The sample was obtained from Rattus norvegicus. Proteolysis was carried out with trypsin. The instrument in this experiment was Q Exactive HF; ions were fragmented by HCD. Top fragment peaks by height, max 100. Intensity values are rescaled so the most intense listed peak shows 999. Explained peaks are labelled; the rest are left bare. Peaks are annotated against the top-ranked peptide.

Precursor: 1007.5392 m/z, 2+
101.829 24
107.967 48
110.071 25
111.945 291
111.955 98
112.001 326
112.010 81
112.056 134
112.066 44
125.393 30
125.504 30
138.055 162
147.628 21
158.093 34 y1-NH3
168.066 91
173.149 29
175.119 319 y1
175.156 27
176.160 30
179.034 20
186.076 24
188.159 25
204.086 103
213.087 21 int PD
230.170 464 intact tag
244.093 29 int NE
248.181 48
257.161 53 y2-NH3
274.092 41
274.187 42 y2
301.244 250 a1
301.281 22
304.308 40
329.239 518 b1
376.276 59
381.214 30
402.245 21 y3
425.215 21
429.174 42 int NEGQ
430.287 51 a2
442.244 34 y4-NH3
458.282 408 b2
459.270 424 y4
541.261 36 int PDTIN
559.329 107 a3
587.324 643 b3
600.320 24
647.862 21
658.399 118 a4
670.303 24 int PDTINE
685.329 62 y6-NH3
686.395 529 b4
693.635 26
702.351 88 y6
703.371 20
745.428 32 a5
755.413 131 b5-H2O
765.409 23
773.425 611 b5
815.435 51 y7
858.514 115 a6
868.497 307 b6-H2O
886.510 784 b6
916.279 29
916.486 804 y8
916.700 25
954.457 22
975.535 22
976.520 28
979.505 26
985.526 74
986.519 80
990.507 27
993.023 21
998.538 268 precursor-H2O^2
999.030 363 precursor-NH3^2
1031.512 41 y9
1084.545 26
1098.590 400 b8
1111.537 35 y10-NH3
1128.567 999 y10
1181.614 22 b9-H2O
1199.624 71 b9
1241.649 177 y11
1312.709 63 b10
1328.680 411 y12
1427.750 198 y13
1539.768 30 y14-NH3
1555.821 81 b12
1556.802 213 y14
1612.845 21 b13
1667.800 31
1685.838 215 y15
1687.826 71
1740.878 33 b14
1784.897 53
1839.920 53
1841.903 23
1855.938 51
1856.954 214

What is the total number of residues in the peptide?
The peptide is 16 residues long.

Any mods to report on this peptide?
Yes, list a TMT 6/10/11-plex tag on the N-terminus.

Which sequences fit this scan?
* [TMT6plex]-VEEVSLPDTINEGQVR | firm, 99%

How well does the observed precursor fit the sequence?
theoretical_mz=1007.5363; error=+2.8 ppm.

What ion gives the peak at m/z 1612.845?
The peak at m/z 1612.845 comes from b13, that is, the first 13 residues (VEEVSLPDTINEG), charge 1+.

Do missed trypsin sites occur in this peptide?
No, none.